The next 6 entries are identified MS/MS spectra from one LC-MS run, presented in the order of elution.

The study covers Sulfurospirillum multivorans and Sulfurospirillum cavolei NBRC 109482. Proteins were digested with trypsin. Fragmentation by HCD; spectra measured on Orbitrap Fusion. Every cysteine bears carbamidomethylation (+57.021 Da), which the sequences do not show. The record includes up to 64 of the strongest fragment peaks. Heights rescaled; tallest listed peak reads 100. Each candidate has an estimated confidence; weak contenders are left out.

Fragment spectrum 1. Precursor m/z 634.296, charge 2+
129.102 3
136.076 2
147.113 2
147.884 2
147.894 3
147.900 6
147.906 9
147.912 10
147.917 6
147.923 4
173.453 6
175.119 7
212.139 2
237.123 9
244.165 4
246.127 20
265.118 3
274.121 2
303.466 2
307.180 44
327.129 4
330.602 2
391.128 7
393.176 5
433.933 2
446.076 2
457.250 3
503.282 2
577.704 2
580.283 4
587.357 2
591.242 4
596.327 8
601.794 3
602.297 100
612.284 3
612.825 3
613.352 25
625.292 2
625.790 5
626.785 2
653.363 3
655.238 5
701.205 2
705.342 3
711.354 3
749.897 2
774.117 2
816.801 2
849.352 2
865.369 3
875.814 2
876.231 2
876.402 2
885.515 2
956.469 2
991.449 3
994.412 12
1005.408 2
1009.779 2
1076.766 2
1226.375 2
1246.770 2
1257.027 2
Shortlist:
1. TYQM(ox)DPANRR (prob. 0.90)
Chemical formula: C51H82N18O18S; Calculated mass: 1266.5775 Da; Share of listed intensity explained: 56%; Backbone bonds with an ion: 4 of 9; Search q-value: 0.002
Ion assignments:
129.102 3 unknown
136.076 2 Imm-Y
147.113 2 unknown
147.884 2 unknown
147.894 3 unknown
147.900 6 unknown
147.906 9 unknown
147.912 10 unknown
147.917 6 unknown
147.923 4 unknown
173.453 6 unknown
175.119 7 y1
212.139 2 unknown
237.123 9 a2
244.165 4 unknown
246.127 20 unknown
265.118 3 b2
274.121 2 unknown
303.466 2 unknown
307.180 44 y5^2
327.129 4 unknown
330.602 2 unknown
391.128 7 int(QM(ox)D)
393.176 5 b3
433.933 2 unknown
446.076 2 unknown
457.250 3 unknown
503.282 2 unknown
577.704 2 unknown
580.283 4 unknown
587.357 2 unknown
591.242 4 b5-64
596.327 8 y5-17
601.794 3 unknown
602.297 100 prec-64^2
612.284 3 unknown
612.825 3 unknown
613.352 25 y5
625.292 2 prec-18^2
625.790 5 unknown
626.785 2 unknown
653.363 3 unknown
655.238 5 b5
701.205 2 unknown
705.342 3 unknown
711.354 3 y6-17
749.897 2 unknown
774.117 2 unknown
816.801 2 unknown
849.352 2 unknown
865.369 3 unknown
875.814 2 unknown
876.231 2 unknown
876.402 2 unknown
885.515 2 unknown
956.469 2 unknown
991.449 3 unknown
994.412 12 unknown
1005.408 2 unknown
1009.779 2 unknown
1076.766 2 unknown
1226.375 2 unknown
1246.770 2 unknown
1257.027 2 unknown

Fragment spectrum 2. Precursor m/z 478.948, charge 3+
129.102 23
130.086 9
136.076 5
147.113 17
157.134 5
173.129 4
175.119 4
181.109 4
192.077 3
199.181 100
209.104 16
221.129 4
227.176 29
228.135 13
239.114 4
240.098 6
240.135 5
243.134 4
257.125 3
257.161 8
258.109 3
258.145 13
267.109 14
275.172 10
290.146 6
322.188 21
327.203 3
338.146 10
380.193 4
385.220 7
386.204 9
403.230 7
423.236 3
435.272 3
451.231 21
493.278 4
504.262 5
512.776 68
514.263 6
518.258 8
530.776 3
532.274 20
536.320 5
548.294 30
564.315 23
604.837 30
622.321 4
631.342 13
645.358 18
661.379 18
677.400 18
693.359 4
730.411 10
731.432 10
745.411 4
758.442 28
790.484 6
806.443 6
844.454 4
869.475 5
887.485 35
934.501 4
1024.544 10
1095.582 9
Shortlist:
1. IIIAHELIEQQK (prob. 0.99)
Chemical formula: C65H111N17O19; Calculated mass: 1433.8242 Da; Share of listed intensity explained: 81%; Backbone bonds with an ion: 11 of 11; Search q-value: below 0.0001
Ion assignments:
129.102 23 y1-18
130.086 9 y1-17
136.076 5 unknown
147.113 17 y1
157.134 5 unknown
173.129 4 unknown
175.119 4 unknown
181.109 4 int(AH-28)
192.077 3 unknown
199.181 100 a2
209.104 16 int(AH)
221.129 4 unknown
227.176 29 b2
228.135 13 unknown
239.114 4 int(HE-28)
240.098 6 int(EQ-18)
240.135 5 unknown
243.134 4 int(EL)
257.125 3 int(QQ)
257.161 8 y2-18
258.109 3 int(EQ)
258.145 13 y2-17
267.109 14 int(HE)
275.172 10 y2
290.146 6 unknown
322.188 21 int(IAH)
327.203 3 unknown
338.146 10 int(AHE)
380.193 4 int(HEL)
385.220 7 y3-18
386.204 9 y3-17
403.230 7 y3
423.236 3 unknown
435.272 3 int(IIAH)
451.231 21 int(IAHE)
493.278 4 int(HELI)
504.262 5 y8-17^2
512.776 68 y8^2
514.263 6 y4-18
518.258 8 unknown
530.776 3 unknown
532.274 20 y4
536.320 5 unknown
548.294 30 y9^2
564.315 23 unknown
604.837 30 y10^2
622.321 4 unknown
631.342 13 unknown
645.358 18 y5
661.379 18 y11^2
677.400 18 b6
693.359 4 unknown
730.411 10 unknown
731.432 10 unknown
745.411 4 unknown
758.442 28 y6
790.484 6 b7
806.443 6 unknown
844.454 4 unknown
869.475 5 y7-18
887.485 35 y7
934.501 4 unknown
1024.544 10 y8
1095.582 9 y9

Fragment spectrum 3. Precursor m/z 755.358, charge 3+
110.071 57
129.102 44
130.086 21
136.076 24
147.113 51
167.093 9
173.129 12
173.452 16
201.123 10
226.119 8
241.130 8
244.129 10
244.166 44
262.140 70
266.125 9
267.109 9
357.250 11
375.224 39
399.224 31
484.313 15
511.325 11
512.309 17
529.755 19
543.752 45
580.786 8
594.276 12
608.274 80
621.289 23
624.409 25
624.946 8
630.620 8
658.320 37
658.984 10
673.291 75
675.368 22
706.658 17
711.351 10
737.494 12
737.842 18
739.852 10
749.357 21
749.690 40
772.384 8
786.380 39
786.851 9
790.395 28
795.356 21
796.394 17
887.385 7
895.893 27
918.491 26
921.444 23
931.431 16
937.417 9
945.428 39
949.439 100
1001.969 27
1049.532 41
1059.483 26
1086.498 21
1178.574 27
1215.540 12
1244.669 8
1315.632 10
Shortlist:
1. TREGNDLYHEMKDSNVLDK (prob. 0.99)
Chemical formula: C94H150N28O35S; Calculated mass: 2263.0539 Da; Share of listed intensity explained: 77%; Backbone bonds with an ion: 12 of 18; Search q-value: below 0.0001
Ion assignments:
110.071 57 Imm-H
129.102 44 y1-18
130.086 21 y1-17
136.076 24 Imm-Y
147.113 51 y1
167.093 9 unknown
173.129 12 unknown
173.452 16 unknown
201.123 10 unknown
226.119 8 unknown
241.130 8 b2-17
244.129 10 y2-18
244.166 44 unknown
262.140 70 y2
266.125 9 unknown
267.109 9 int(HE)
357.250 11 unknown
375.224 39 y3
399.224 31 unknown
484.313 15 unknown
511.325 11 unknown
512.309 17 unknown
529.755 19 unknown
543.752 45 b9^2
580.786 8 y10-18^2
594.276 12 unknown
608.274 80 b10^2
621.289 23 unknown
624.409 25 unknown
624.946 8 unknown
630.620 8 unknown
658.320 37 y11^2
658.984 10 unknown
673.291 75 b6
675.368 22 y6
706.658 17 unknown
711.351 10 unknown
737.494 12 unknown
737.842 18 b12^2
739.852 10 y12^2
749.357 21 prec-18^3
749.690 40 prec-17^3
772.384 8 y7-18
786.380 39 b7
786.851 9 unknown
790.395 28 y7
795.356 21 b13^2
796.394 17 y13^2
887.385 7 b15-17^2
895.893 27 b15^2
918.491 26 y8
921.444 23 a8
931.431 16 b8-18
937.417 9 unknown
945.428 39 b16^2
949.439 100 b8
1001.969 27 b17^2
1049.532 41 y9
1059.483 26 b18^2
1086.498 21 b9
1178.574 27 y10
1215.540 12 b10
1244.669 8 unknown
1315.632 10 y11

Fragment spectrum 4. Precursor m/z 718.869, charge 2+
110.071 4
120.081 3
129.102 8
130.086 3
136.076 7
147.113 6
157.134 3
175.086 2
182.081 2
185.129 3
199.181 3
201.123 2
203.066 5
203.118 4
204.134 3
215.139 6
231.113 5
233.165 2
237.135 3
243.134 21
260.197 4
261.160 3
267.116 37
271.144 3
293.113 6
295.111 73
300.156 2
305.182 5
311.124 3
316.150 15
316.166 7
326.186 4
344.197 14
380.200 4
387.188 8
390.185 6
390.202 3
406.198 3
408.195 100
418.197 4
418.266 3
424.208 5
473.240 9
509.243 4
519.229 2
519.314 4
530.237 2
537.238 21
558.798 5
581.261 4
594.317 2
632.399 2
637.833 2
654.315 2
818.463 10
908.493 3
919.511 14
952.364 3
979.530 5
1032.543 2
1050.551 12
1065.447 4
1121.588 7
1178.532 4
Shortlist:
1. SDLAMTGELTLTGK (prob. 0.99)
Chemical formula: C60H105N15O23S; Calculated mass: 1435.7228 Da; Share of listed intensity explained: 20%; Backbone bonds with an ion: 11 of 13; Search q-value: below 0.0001
Ion assignments:
110.071 4 unknown
120.081 3 unknown
129.102 8 y1-18
130.086 3 y1-17
136.076 7 unknown
147.113 6 y1
157.134 3 unknown
175.086 2 unknown
182.081 2 unknown
185.129 3 unknown
199.181 3 unknown
201.123 2 unknown
203.066 5 b2
203.118 4 unknown
204.134 3 y2
215.139 6 unknown
231.113 5 unknown
233.165 2 unknown
237.135 3 unknown
243.134 21 unknown
260.197 4 unknown
261.160 3 unknown
267.116 37 unknown
271.144 3 unknown
293.113 6 unknown
295.111 73 unknown
300.156 2 unknown
305.182 5 y3
311.124 3 unknown
316.150 15 b3
316.166 7 unknown
326.186 4 unknown
344.197 14 unknown
380.200 4 unknown
387.188 8 b4
390.185 6 unknown
390.202 3 unknown
406.198 3 unknown
408.195 100 unknown
418.197 4 unknown
418.266 3 y4
424.208 5 unknown
473.240 9 unknown
509.243 4 unknown
519.229 2 unknown
519.314 4 y5
530.237 2 unknown
537.238 21 unknown
558.798 5 unknown
581.261 4 unknown
594.317 2 unknown
632.399 2 y6
637.833 2 unknown
654.315 2 unknown
818.463 10 y8
908.493 3 unknown
919.511 14 y9
952.364 3 unknown
979.530 5 unknown
1032.543 2 y10-18
1050.551 12 y10
1065.447 4 unknown
1121.588 7 y11
1178.532 4 unknown

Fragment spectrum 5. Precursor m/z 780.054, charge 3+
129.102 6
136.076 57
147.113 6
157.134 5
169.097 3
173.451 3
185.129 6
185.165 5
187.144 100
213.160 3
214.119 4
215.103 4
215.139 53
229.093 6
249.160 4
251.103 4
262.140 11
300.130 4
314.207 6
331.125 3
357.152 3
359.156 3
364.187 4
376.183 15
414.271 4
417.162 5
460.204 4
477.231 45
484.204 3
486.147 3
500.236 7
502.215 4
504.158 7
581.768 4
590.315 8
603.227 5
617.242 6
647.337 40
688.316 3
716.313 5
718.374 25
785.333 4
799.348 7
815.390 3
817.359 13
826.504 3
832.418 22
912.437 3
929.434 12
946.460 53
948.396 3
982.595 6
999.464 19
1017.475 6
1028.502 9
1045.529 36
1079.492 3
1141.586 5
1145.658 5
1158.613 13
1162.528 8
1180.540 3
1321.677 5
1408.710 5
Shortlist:
1. TIVDSDGELSYLVNNAGITNDK (prob. 0.99)
Chemical formula: C99H160N26O39; Calculated mass: 2337.1336 Da; Share of listed intensity explained: 87%; Backbone bonds with an ion: 17 of 21; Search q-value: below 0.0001
Ion assignments:
129.102 6 y1-18
136.076 57 Imm-Y
147.113 6 y1
157.134 5 unknown
169.097 3 unknown
173.451 3 unknown
185.129 6 unknown
185.165 5 int(IV-28)
187.144 100 a2
213.160 3 int(IV)
214.119 4 int(VN)
215.103 4 int(VD)
215.139 53 b2
229.093 6 int(NN)
249.160 4 unknown
251.103 4 int(SY)
262.140 11 y2
300.130 4 int(NNA)
314.207 6 b3
331.125 3 int(TND)
357.152 3 int(NNAG)
359.156 3 y3-17
364.187 4 int(LSY)
376.183 15 y3
414.271 4 unknown
417.162 5 int(VDSD)
460.204 4 y4-17
477.231 45 y4
484.204 3 unknown
486.147 3 unknown
500.236 7 unknown
502.215 4 unknown
504.158 7 unknown
581.768 4 unknown
590.315 8 y5
603.227 5 unknown
617.242 6 unknown
647.337 40 y6
688.316 3 b7
716.313 5 unknown
718.374 25 y7
785.333 4 unknown
799.348 7 b8-18
815.390 3 y8-17
817.359 13 b8
826.504 3 unknown
832.418 22 y8
912.437 3 b9-18
929.434 12 y9-17
946.460 53 y9
948.396 3 unknown
982.595 6 unknown
999.464 19 b10-18
1017.475 6 b10
1028.502 9 y10-17
1045.529 36 y10
1079.492 3 unknown
1141.586 5 y11-17
1145.658 5 unknown
1158.613 13 y11
1162.528 8 b11-18
1180.540 3 b11
1321.677 5 y12
1408.710 5 y13

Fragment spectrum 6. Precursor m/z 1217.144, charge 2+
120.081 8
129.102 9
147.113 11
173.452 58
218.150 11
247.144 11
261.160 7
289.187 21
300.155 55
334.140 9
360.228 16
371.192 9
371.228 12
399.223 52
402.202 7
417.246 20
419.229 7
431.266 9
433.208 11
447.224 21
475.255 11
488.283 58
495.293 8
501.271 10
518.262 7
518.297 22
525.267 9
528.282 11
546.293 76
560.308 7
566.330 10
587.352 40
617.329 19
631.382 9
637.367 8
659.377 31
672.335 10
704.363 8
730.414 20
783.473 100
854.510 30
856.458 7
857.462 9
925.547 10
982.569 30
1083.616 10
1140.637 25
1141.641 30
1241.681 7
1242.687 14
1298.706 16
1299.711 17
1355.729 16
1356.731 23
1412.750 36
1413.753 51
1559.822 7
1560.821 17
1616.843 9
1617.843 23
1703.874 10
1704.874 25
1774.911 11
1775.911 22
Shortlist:
1. ADIVFIASGFGGGTGTGAAPVVAQAAK (prob. 0.99)
Chemical formula: C109H173N29O34; Calculated mass: 2432.2700 Da; Share of listed intensity explained: 78%; Backbone bonds with an ion: 23 of 26; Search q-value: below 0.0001
Ion assignments:
120.081 8 Imm-F
129.102 9 y1-18
147.113 11 y1
173.452 58 unknown
218.150 11 y2
247.144 11 int(VF)
261.160 7 int(FI)
289.187 21 y3
300.155 55 b3
334.140 9 unknown
360.228 16 int(IVF)
371.192 9 unknown
371.228 12 a4
399.223 52 b4
402.202 7 unknown
417.246 20 y4
419.229 7 int(FIAS)
431.266 9 int(VFIA)
433.208 11 unknown
447.224 21 unknown
475.255 11 int(DIVF)
488.283 58 y5
495.293 8 int(PVVAQ)
501.271 10 unknown
518.262 7 unknown
518.297 22 a5
525.267 9 unknown
528.282 11 b5-18
546.293 76 b5
560.308 7 unknown
566.330 10 int(PVVAQA)
587.352 40 y6
617.329 19 unknown
631.382 9 a6
637.367 8 unknown
659.377 31 b6
672.335 10 unknown
704.363 8 unknown
730.414 20 b7
783.473 100 y8
854.510 30 y9
856.458 7 b9-18
857.462 9 unknown
925.547 10 y10
982.569 30 y11
1083.616 10 y12
1140.637 25 y13
1141.641 30 y13+i
1241.681 7 y14
1242.687 14 unknown
1298.706 16 y15
1299.711 17 y15+i
1355.729 16 y16
1356.731 23 y16+i
1412.750 36 y17
1413.753 51 y17+i
1559.822 7 y18
1560.821 17 unknown
1616.843 9 y19
1617.843 23 unknown
1703.874 10 y20
1704.874 25 unknown
1774.911 11 y21
1775.911 22 y21+i